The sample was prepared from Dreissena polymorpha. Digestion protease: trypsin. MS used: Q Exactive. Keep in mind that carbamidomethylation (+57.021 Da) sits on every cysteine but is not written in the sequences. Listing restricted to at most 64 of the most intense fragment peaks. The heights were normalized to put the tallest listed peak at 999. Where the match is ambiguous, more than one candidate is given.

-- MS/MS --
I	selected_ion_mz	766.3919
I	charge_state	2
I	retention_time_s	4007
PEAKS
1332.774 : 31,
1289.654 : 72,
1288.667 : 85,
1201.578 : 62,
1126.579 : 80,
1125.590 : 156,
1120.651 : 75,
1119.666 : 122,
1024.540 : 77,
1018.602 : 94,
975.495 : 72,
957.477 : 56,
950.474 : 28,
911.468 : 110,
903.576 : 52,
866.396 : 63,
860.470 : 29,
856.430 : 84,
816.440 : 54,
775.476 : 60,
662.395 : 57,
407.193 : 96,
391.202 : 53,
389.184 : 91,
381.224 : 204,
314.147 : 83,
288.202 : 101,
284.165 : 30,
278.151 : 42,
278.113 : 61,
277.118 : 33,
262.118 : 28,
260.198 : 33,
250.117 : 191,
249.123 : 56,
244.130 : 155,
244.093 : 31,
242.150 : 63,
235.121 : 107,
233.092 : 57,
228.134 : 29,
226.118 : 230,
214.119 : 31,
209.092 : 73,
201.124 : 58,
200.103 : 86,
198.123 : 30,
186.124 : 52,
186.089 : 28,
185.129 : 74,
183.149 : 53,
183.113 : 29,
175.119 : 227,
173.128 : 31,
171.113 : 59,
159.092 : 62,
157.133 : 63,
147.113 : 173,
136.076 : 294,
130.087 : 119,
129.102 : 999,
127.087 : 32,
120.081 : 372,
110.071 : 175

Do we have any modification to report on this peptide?
No, none to report.

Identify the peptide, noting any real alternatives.
#1 DKYTINEFNFIK, very high, 99%

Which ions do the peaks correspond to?
Imm-F at 120.081; y1-H2O at 129.102; y1-NH3 at 130.087; Imm-Y at 136.076; y1 at 147.113; b2-H2O at 226.118; b2 at 244.130; y2 at 260.198; b3-H2O at 389.184; b3 at 407.193; y7 at 911.468; y8 at 1024.540; y9 at 1125.590; y10 at 1288.667

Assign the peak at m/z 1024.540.
The m/z 1024.540 peak is y8, meaning the last 8 residues (INEFNFIK), charge 1+.